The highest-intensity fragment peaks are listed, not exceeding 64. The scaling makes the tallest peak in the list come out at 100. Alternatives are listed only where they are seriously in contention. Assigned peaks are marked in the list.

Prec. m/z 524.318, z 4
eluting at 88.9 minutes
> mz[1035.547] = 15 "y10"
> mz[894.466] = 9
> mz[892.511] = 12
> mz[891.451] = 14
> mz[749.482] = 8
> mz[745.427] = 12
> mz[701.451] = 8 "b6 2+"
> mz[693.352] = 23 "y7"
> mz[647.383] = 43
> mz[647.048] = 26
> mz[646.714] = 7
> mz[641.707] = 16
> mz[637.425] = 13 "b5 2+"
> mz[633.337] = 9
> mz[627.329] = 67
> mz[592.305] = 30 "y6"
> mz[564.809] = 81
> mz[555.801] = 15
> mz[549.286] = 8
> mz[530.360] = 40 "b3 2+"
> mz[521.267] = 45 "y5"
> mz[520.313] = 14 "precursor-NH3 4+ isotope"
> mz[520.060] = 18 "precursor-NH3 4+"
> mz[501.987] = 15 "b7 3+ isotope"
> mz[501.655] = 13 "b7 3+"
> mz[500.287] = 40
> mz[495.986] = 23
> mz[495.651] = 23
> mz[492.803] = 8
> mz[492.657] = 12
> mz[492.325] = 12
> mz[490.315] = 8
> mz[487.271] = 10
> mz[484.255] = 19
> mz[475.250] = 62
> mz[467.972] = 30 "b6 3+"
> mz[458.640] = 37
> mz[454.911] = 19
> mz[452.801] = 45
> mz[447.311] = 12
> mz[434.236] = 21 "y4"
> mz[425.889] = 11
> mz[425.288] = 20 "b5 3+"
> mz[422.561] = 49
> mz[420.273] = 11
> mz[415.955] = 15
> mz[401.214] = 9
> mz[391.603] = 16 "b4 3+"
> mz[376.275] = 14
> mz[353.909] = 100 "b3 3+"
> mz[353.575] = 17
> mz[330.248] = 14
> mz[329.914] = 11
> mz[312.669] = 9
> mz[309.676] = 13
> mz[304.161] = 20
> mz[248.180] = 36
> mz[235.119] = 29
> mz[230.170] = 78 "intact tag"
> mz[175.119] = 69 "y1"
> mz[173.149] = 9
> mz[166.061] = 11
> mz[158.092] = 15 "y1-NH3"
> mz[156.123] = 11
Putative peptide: [+229.1629]-K[+229.1629]K[+229.1629]DLTQTASSTAR
How sure: 0.99
Elemental formula: C81[13C]12H163N22[15N]3O28
Calculated mass: 2093.2413 Da
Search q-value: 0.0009
Protein match: Myoferlin (MYOF, Q9NZM1)
Taxon: Homo sapiens
Precursor neutral mass: 2093.243 Da
Residues whose order the peaks leave open: K1-D3, S10-A12

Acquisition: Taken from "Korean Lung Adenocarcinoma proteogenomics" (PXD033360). The sample analysed here came from Homo sapiens. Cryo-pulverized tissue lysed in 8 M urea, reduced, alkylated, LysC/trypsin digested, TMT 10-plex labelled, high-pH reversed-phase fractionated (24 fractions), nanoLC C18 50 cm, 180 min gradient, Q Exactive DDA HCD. Enzyme used for proteolysis: trypsin. Instrument: Q Exactive, HCD.